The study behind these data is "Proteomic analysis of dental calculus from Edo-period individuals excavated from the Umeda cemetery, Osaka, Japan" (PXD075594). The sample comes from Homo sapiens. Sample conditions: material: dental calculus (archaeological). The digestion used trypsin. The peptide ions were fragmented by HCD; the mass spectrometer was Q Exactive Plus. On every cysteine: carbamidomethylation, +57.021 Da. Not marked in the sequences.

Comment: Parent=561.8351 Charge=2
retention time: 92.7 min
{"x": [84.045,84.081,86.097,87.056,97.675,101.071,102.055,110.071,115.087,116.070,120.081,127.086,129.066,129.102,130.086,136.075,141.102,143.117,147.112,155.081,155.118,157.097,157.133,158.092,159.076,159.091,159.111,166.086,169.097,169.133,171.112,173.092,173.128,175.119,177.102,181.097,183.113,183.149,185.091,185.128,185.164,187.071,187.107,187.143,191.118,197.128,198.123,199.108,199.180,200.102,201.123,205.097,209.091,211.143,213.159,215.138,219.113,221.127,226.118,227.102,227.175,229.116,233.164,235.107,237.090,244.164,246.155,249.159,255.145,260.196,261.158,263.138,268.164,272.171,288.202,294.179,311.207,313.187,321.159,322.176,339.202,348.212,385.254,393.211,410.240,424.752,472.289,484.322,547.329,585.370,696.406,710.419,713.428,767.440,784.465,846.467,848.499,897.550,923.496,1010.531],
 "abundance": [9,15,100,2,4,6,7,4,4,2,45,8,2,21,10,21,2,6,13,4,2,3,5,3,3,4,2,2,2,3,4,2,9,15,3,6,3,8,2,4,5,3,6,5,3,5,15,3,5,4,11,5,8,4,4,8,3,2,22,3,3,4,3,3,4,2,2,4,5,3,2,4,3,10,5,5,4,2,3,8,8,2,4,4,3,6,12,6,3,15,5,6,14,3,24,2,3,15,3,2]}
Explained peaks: 84.05 [Imm-Q-NH3], 86.10 [Imm-L/I], 101.07 [Imm-Q], 127.09 [a1], 155.08 [b1], 157.13 [int AL-CO], 158.09 [y1-NH3], 173.13 [int IS-CO], 175.12 [y1], 183.11 [int IS-H2O], 183.15 [int LP-CO], 185.13 [int AL], 198.12 [a2], 200.10 [int AQ], 201.12 [int IS], 209.09 [b2-NH3], 211.14 [int LP], 226.12 [b2], 255.15 [y2-NH3], 272.17 [y2], 311.21 [a3], 313.19 [int LAQ], 322.18 [b3-NH3], 339.20 [b3], 348.21 [y6-H2O^2], 385.25 [y3], 393.21 [b4-NH3], 410.24 [b4], 472.29 [y4], 585.37 [y5], 696.41 [y6-NH3], 713.43 [y6], 767.44 [y7-NH3], 784.47 [y7], 897.55 [y8]
Peptide: (+26)-QALAQISLPR - 0.85; else something else - 0.15
Modifications: an acetaldehyde adduct on the N-terminus | Monoisotopic mass: 1121.6557 Da | Matched intensity: 53% | Backbone bonds with an ion: 9 of 9 | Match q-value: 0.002 | Neutral mass: 1121.656 Da